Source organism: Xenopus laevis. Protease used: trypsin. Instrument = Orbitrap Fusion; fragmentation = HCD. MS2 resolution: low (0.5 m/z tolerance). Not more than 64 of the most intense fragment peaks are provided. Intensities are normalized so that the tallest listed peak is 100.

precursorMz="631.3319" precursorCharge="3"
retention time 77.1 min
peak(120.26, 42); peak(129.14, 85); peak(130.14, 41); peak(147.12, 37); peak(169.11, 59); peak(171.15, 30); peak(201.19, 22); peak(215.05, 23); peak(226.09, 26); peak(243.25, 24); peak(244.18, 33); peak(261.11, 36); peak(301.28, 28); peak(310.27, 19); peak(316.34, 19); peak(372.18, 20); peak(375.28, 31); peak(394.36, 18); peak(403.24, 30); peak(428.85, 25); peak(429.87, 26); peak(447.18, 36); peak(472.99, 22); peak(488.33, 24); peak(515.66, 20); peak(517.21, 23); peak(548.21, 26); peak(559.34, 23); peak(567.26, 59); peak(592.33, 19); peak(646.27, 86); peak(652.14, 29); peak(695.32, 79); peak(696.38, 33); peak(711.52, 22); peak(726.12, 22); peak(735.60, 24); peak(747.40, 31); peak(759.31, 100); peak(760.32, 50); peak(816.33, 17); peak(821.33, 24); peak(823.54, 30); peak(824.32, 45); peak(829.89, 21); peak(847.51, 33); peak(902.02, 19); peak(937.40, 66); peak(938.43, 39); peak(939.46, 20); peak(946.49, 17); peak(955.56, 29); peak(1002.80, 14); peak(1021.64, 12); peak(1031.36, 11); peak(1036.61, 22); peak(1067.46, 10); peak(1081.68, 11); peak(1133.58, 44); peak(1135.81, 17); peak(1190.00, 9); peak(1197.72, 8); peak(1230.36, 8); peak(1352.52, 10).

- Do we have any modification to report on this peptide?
  No modification to report.

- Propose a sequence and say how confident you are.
  KDPTGFIPVLEFTGENK - confident

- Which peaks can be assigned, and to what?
  y(1)-18 (129.14), y(1) (147.12), b(3)(2+) (171.15), b(2)-18 (226.09), b(2) (244.18), y(2) (261.11), y(3)-18 (372.18), b(8)(2+) (428.85), y(4) (447.18), y(5) (548.21), y(10)(2+) (567.26), b(6) (646.27), y(6) (695.32), y(6) iso1 (696.38), y(13)(2+) (726.12), b(7) (759.31), b(7) iso1 (760.32), y(7) (824.32), y(8) (937.40), y(8) iso1 (938.43), b(9) (955.56), y(9) (1036.61), y(10) (1133.58), b(11) (1197.72)

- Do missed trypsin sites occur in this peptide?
  n = 1; after K1.

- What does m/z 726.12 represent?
  The peak at m/z 726.12 is assigned to y(13)(2+), which represents the last 13 residues (GFIPVLEFTGENK), charge 2+.

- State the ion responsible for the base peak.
  Peak m/z 759.31 -> b(7): the first 7 residues (KDPTGFI), charge 1+.

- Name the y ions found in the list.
  y1, y2, y4, y5, y6, y7, y8, y9, y10 and y13.